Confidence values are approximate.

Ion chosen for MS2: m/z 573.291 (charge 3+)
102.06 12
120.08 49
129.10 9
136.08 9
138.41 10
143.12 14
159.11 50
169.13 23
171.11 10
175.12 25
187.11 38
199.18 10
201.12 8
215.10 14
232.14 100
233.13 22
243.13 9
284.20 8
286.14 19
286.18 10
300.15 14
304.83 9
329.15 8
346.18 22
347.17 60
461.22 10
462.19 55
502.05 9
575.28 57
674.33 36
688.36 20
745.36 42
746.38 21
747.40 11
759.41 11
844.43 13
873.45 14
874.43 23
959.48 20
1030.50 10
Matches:
1. RM[Oxidation]LQEAVDALIDN[Deamidated]GR: confident, 98%
Chemical formula: C70H120N22O26S; Share of listed intensity explained: 64%; Cleavages seen: 10 of 14; Precursor neutral mass: 1716.851 Da; Stretches of unproven order: R1-E5
Fragment annotation: 102.06 [E immonium]; 143.12 [AV-CO internal]; 171.11 [AV internal]; 175.12 [y1]; 187.11 [VD-CO internal]; 215.10 [VD internal]; 232.14 [y2]; 286.14 [AVD internal]; 300.15 [EAV internal]; 329.15 [b5-NH3(2+)]; 347.17 [y3]; 462.19 [y4]; 575.28 [y5]; 674.33 [b5]; 688.36 [y6]; 745.36 [b6]; 759.41 [y7]; 844.43 [b7]; 874.43 [y8]; 1030.50 [b9]

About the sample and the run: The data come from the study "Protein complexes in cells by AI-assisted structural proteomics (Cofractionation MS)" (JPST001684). The sample analysed here came from Bacillus subtilis subsp. subtilis str. 168. The sample: strain: 168. Proteins were cut into peptides with trypsin. Data were collected on Q Exactive.